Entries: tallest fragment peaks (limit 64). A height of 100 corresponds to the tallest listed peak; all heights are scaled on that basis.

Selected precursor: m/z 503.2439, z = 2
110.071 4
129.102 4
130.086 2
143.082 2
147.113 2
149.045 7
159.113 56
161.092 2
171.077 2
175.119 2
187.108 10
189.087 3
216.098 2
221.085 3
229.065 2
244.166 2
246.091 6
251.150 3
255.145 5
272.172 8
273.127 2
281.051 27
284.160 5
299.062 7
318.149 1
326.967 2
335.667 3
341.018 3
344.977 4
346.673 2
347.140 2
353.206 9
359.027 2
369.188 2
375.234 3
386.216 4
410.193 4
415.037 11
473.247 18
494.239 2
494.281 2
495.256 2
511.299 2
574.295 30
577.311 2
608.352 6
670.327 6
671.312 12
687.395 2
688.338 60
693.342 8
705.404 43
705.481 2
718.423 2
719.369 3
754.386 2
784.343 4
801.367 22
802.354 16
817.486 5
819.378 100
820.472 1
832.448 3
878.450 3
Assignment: SVMNTSNPR - confident, 99%
Mods: none | Formula: C39H68N14O15S | Error: +2.3 ppm | Intensity explained: 66% | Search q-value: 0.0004 | Measured neutral mass: 1004.473 Da
Identified fragments:
m/z 819.378: y(7)
m/z 688.338: y(6)
m/z 159.113: a(2)
m/z 574.295: y(5)
m/z 801.367: y(7)-18
m/z 473.247: y(4)
m/z 802.354: y(7)-17
m/z 671.312: y(6)-17
m/z 187.108: b(2)
m/z 272.172: y(2)
m/z 246.091: int MN
m/z 670.327: y(6)-18
m/z 255.145: y(2)-17
m/z 410.193: y(7)^2+
m/z 386.216: y(3)
m/z 189.087: int TS
m/z 335.667: y(6)-18^2+
m/z 161.092: int TS-28
m/z 347.140: int MNT
m/z 171.077: int TS-18
m/z 494.239: prec-18^2+
m/z 369.188: y(3)-17
m/z 175.119: y(1)
m/z 216.098: int NT
m/z 318.149: b(3)

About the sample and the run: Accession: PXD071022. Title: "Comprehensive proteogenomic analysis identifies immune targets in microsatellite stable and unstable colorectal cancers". Organism of origin: Homo sapiens. Experimental condition: material: primary tumor tissue (colon); clinical group: colorectal adenocarcinoma; extract: HLA class I peptides (W6/32 immunoprecipitation). The peptides were analyzed without enzymatic digestion. For these measurements the instrument was Orbitrap Ascend.